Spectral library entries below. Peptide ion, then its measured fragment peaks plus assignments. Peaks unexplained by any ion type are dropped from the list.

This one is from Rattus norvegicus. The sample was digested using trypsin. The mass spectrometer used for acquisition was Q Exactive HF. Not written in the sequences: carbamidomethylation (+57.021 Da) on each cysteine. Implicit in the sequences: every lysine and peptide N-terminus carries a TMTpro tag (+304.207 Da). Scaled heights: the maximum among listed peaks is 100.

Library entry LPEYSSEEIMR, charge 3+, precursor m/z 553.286
1143.498 3.7 y9
1125.487 3.1 y9-H2O
1014.456 17.0 y8
996.443 3.4 y8-H2O
876.478 2.9 b5-H2O
851.392 47.3 y7
833.381 5.1 y7-H2O
807.457 7.2 b4
779.463 3.4 a4
764.360 38.4 y6
746.348 2.6 y6-H2O
677.328 19.8 y5
659.319 4.2 y5-H2O
644.394 74.3 b3
616.399 10.7 a3
548.286 22.4 y4
530.275 2.1 y4-H2O
515.351 4.3 b2
433.156 3.6 int(SSEE)
419.243 11.4 y3
418.298 86.5 b1
390.303 13.0 a1
346.124 3.7 int(SEE)
306.159 7.6 y2
305.214 18.2 tag ion
289.133 6.2 y2-NH3
259.092 2.8 int(EE)
251.102 4.4 int(YS)
233.092 2.8 int(YS-H2O)
227.103 7.9 int(PE)
223.108 3.0 int(YS-CO)
217.082 4.1 int(SE)
199.108 5.1 int(PE-CO)
189.087 2.9 int(SE-CO)
175.119 18.4 y1
175.071 1.9 int(SS)
158.092 3.2 y1-NH3
157.061 1.9 int(SS-H2O)
147.076 2.5 int(SS-CO)
136.076 100.0 Imm-Y
Reliability: very high, 99%